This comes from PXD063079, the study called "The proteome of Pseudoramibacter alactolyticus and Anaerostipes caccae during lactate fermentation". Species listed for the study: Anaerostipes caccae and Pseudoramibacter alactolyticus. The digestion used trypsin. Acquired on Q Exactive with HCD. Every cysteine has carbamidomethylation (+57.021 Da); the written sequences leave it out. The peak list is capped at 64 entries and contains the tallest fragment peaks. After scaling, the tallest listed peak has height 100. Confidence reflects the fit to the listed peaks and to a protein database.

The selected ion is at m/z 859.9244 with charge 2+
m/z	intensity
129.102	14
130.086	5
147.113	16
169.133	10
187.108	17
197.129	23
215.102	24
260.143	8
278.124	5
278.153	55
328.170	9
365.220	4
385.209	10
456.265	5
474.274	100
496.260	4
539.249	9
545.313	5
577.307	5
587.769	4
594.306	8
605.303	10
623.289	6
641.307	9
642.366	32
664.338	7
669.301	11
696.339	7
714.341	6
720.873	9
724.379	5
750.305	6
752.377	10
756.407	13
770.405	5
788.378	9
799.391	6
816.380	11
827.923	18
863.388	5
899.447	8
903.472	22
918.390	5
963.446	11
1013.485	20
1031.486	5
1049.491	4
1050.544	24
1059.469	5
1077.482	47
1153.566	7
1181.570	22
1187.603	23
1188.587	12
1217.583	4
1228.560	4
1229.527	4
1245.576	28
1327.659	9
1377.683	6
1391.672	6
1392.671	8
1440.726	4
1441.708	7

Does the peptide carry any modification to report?
Yep: oxidation on M5.

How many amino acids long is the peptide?
Residues: 15.

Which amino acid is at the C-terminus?
Lysine [K].

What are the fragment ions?
474.274: y(4); 278.153: y(2); 1077.482: b(9); 642.366: y(6); 1245.576: b(11); 215.102: b(2); 1050.544: y(9); 1187.603: y(10); 197.129: internal PV; 1181.570: b(11)-CH4SO; 903.472: y(8); 1013.485: b(9)-CH4SO; 827.923: p-CH4SO++; 187.108: a(2); 147.113: y(1); 129.102: y(1)-H2O; 756.407: y(7); 816.380: b(7); 963.446: b(8); 669.301: b(6); 169.133: internal PV-CO; 752.377: b(7)-CH4SO; 385.209: b(4); 605.303: b(6)-CH4SO; 328.170: internal PVM; 1327.659: y(12)-CH4SO; 641.307: a(6); 539.249: b(9)++; 788.378: a(7); 594.306: y(10)++; 260.143: y(2)-H2O; 899.447: b(8)-CH4SO; 1392.671: y(12) isotope; 1441.708: b(13); 664.338: y(12)-CH4SO++; 696.339: y(12)++; 1391.672: y(12); 623.289: b(11)++; 456.265: y(4)-H2O; 130.086: y(1)-NH3; 545.313: y(5); 1059.469: b(9)-H2O; 1049.491: a(9); 1217.583: a(11); 365.220: internal PAPV; 496.260: internal PAPVM; 587.769: b(10)++; 1228.560: b(11)-NH3

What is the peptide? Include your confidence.
1. DVIGM[Oxidation]HFFNPAPVMK [0.99]

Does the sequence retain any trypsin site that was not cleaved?
None were missed.